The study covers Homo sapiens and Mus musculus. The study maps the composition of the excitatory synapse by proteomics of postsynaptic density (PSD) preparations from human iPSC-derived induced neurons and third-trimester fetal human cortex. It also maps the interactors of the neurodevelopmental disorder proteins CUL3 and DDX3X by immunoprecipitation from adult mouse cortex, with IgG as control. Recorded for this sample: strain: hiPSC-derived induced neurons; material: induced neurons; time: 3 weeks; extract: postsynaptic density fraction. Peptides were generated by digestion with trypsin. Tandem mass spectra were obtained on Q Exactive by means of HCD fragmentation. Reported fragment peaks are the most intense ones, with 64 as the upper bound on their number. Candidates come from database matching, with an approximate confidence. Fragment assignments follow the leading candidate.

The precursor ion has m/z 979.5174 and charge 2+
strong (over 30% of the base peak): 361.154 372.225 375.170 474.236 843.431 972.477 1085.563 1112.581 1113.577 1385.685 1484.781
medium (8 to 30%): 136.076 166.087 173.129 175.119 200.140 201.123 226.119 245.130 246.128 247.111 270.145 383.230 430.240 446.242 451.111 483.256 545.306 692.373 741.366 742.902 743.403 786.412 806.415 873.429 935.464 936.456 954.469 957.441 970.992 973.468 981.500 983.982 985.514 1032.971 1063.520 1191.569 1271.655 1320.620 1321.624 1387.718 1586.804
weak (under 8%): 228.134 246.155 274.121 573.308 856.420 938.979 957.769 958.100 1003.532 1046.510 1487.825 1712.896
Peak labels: y4 372.225; y13 1484.781; b3 361.154; y10 M+1 1113.577; y10 1112.581; b4 474.236; y13^2 M+1 743.403; y13^2 742.902; b13 1586.804; b2 201.123; y12 1387.718; a2 173.129; internal PGA 226.119; a4 446.242; y5-NH3 483.256; p-NH3^2 970.992; y2-H2O 200.140
Candidate sequences:
  SLC[Carbamidomethyl]IPFKPLC[Carbamidomethyl]ELQPGAK: probable, 90%
Modifications: carbamidomethylation on C3 and carbamidomethylation on C10 | Chemical formula: C88H144N22O24S2 | Precursor mass error: +1.9 ppm | Bond coverage: 6 of 16 | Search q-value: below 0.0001 | Observed mass: 1957.020 Da